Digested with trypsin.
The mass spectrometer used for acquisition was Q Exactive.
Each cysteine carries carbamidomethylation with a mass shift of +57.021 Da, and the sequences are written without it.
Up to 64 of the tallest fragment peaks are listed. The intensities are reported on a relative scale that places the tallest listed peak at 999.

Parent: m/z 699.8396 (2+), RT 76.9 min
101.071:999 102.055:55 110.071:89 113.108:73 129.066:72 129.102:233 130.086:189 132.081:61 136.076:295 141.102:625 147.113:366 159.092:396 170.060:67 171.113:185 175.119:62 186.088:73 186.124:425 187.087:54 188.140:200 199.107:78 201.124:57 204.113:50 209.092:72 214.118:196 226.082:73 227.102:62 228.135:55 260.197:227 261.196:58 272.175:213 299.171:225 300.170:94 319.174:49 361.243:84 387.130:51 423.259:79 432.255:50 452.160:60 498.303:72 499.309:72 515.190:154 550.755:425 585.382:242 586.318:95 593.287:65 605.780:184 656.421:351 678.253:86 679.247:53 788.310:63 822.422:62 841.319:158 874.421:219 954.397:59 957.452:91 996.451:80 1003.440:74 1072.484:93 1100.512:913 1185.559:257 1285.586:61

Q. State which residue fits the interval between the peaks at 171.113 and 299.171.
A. Spacing 128.058 -> glutamine (Q), residue mass 128.059.

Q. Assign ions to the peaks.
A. 147.113 y1 +K, 260.197 y2 +L, 423.259 y3 +Y, 586.318 y4 +Y, 874.421 y6 +CQ, 1003.440 y7 +E, 1100.512 y8 +P, 550.755 y8^2, 1285.586 y10 +GQ, 171.113 b2 +IG, 299.171 b3 +Q, 129.102 y1-H2O, 130.086 y1-NH3, 605.780 y9-H2O^2, 387.130 internal PEC, 452.160 internal CQY, 515.190 internal QPEC, 678.253 internal PECQY, 841.319 internal PECQYY, 101.071 Imm-Q, 102.055 Imm-E, 136.076 Imm-Y

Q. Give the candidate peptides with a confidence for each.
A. {"IGQPECQYYLK": 0.99}

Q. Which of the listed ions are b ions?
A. b2 and b3.

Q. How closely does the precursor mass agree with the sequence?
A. Compared with the calculated m/z (699.8397), the error amounts to -0.2 ppm.

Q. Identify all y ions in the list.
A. y1, y2, y3, y4, y6, y7, y8 and y10.

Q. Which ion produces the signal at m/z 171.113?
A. m/z 171.113 is b2: the first 2 residues (IG), charge 1+.